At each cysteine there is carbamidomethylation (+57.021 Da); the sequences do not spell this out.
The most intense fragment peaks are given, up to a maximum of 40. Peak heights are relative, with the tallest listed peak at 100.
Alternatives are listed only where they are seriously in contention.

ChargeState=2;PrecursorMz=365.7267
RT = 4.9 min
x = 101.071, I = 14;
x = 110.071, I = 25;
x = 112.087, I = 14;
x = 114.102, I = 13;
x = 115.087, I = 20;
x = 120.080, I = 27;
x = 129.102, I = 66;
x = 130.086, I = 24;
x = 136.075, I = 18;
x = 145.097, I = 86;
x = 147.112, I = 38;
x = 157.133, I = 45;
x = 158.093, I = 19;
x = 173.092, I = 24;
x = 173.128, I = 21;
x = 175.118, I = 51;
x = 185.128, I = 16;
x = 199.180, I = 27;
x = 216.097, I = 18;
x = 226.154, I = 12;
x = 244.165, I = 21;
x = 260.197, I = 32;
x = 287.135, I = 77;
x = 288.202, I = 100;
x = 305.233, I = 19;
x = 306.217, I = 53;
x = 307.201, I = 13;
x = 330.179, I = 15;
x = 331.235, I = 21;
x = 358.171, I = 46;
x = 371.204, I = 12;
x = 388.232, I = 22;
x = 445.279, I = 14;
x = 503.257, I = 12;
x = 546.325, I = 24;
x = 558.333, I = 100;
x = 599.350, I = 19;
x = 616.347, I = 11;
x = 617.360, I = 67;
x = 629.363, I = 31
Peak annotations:
m/z 147.112: y1
m/z 260.197: y2
m/z 331.235: y3
m/z 445.279: y4
m/z 546.325: y5
m/z 617.360: y6
m/z 185.128: b2
m/z 129.102: y1-H2O
m/z 130.086: y1-NH3
m/z 599.350: y6-H2O
m/z 157.133: a2
m/z 287.135: int. ATN
m/z 358.171: int. ATNA
Peptide call: IATNALK (prob. 0.99)
PTMs: none | Formula: C32H59N9O10 | Error: +0.5 ppm | Explained intensity: 38% | Measured neutral mass: 729.439 Da | Order taken from the database: none

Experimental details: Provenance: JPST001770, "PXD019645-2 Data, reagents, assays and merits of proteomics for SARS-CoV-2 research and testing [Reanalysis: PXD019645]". For digestion, trypsin was used. Recorded on Orbitrap Fusion Lumos.